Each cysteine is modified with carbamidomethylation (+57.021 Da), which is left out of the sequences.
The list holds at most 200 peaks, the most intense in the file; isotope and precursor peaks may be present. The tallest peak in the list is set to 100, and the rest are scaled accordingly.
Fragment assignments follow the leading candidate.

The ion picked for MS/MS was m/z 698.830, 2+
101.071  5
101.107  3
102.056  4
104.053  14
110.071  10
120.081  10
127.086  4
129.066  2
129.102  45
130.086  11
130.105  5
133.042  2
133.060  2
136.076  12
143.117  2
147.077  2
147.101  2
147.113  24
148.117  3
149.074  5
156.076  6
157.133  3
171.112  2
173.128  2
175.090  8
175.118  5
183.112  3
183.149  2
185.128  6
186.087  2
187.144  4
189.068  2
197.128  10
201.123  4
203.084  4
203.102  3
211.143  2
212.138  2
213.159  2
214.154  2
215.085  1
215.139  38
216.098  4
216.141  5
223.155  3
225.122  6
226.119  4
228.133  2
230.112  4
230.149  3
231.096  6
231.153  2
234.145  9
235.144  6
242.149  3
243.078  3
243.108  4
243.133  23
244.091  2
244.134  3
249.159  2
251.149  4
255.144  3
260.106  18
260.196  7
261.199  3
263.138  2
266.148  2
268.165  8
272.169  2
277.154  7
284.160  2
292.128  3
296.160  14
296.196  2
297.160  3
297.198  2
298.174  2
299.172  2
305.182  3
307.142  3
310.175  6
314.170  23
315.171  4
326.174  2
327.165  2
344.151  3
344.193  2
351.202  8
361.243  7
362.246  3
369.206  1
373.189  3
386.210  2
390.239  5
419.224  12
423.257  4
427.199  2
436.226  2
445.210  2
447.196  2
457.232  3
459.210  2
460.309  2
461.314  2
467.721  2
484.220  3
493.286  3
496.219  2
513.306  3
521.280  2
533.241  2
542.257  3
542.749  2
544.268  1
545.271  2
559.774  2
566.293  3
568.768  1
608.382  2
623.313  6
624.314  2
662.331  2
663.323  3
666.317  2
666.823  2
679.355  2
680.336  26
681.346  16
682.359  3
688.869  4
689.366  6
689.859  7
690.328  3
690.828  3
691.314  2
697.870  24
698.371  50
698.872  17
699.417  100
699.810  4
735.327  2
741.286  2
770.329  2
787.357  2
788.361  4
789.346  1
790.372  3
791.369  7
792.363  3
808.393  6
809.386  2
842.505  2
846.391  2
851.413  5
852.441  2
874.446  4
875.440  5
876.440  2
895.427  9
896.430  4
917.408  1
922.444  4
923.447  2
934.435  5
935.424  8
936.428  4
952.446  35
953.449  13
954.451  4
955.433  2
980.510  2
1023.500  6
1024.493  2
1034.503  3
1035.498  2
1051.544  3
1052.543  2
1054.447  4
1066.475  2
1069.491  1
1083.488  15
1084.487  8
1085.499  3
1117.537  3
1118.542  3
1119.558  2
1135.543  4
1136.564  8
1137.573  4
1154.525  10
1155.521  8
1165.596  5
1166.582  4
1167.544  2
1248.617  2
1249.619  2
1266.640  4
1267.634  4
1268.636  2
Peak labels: 147.113 y1 +K, 234.145 y2 +S, 419.224 y4 +GQ, 566.293 y5 +F, 623.313 y6 +G, 680.336 y7 +G, 808.393 y8 +Q, 895.427 y9 +S, 952.446 y10 +G, 1083.488 y11 +M, 1154.525 y12 +A, 243.133 b2 +EL, 314.170 b3 +A, 445.210 b4 +M, 129.102 y1-H2O, 130.086 y1-NH3, 344.193 y3-H2O, 662.331 y7-H2O, 791.369 y8-NH3, 934.435 y10-H2O, 935.424 y10-NH3, 467.721 y10-H2O++, 533.241 y11-H2O++, 225.122 b2-H2O, 296.160 b3-H2O, 427.199 b4-H2O, 484.220 b5-H2O, 102.056 a1, 215.139 a2, 157.133 internal-LA-CO, 175.090 internal-AM-CO, 185.128 internal-LA, 186.087 internal-QG, 189.068 internal-MG, 203.084 internal-AM, 216.098 internal-SQ, 243.108 internal-QGG, 260.106 internal-AMG, 373.189 internal-LAMG, 101.071 Q immonium, 101.107 K immonium, 104.053 M immonium, 120.081 F immonium, 130.105 y1-H2O M+1, 148.117 y1 M+1, 216.141 a2 M+1, 244.134 b2 M+1, 315.171 b3 M+1, 624.314 y6 M+1, 896.430 y9 M+1, 936.428 y10-NH3 M+1, 953.449 y10 M+1, 954.451 y10 M+2, 1084.487 y11 M+1, 1085.499 y11 M+2, 1155.521 y12 M+1
Shortlist:
* ELAMGSQGGFGQSK (confidence 99%)
Modifications: none
Chemical formula: C58H93N17O21S
Explained intensity: 44%
Backbone bonds with an ion: 11 of 13
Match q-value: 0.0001
Measured neutral mass: 1395.645 Da
Order taken from the database: E1-L2, G11-Q12

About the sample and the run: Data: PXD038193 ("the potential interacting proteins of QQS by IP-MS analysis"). Origin (species): Arabidopsis thaliana. Recorded for this sample: material: anthers; time: flower stage 12-15; genotype: wild type; extract: anti-FLAG immunoprecipitation. Proteins were subjected to digestion with trypsin. The instrument was LTQ, and the fragmentation method was HCD.